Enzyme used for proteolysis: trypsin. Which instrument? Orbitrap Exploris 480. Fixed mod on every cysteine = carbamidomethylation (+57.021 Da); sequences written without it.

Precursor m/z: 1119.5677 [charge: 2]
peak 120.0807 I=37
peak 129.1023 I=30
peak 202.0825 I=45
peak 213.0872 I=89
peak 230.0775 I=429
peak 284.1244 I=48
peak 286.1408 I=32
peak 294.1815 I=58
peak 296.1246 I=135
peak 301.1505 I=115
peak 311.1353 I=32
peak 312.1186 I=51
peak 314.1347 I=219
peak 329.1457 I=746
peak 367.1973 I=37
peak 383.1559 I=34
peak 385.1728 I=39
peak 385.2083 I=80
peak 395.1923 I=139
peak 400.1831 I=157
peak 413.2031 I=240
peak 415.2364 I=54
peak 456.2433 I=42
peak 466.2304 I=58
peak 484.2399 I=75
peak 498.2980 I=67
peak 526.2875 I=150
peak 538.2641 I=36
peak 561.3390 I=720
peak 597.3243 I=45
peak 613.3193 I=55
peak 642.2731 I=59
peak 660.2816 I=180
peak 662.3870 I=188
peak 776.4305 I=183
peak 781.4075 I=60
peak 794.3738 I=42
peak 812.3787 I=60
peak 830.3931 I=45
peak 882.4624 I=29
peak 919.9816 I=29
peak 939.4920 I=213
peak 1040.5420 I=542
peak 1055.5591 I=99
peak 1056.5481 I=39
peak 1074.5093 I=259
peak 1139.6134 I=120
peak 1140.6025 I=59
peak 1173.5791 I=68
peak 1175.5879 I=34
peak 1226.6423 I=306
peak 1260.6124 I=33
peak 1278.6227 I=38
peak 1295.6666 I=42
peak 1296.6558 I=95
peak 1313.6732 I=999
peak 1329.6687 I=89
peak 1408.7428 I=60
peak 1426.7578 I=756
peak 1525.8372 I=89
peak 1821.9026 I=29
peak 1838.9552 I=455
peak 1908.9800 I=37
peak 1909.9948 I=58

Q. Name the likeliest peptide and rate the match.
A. NDVAPDTVISSVTYNTPGLFK
Conf.: 99%

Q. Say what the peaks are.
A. 120.0807 imm(F); 129.1023 y1-H2O; 202.0825 a2; 213.0872 PD internal; 230.0775 b2; 284.1244 APD internal; 286.1408 DVA internal; 294.1815 y2; 296.1246 PDT-H2O internal; 301.1505 a3; 311.1353 b3-H2O; 312.1186 b3-NH3; 314.1347 PDT internal; 329.1457 b3; 383.1559 b4-NH3; 385.1728 APDT internal; 400.1831 b4; 413.2031 PDTV internal; 415.2364 PGLF internal; 526.2875 PDTVI internal; 561.3390 y5; 613.3193 PDTVIS internal; 662.3870 y6; 776.4305 y7; 794.3738 b8-H2O; 812.3787 b8; 919.9816 y17++; 939.4920 y8; 1040.5420 y9; 1139.6134 y10; 1226.6423 y11; 1295.6666 y12-H2O; 1296.6558 y12-NH3; 1313.6732 y12; 1408.7428 y13-H2O; 1426.7578 y13; 1525.8372 y14; 1838.9552 y17; 1909.9948 y18

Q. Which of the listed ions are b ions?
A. b2, b3, b4 and b8.

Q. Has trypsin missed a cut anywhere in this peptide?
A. It has none.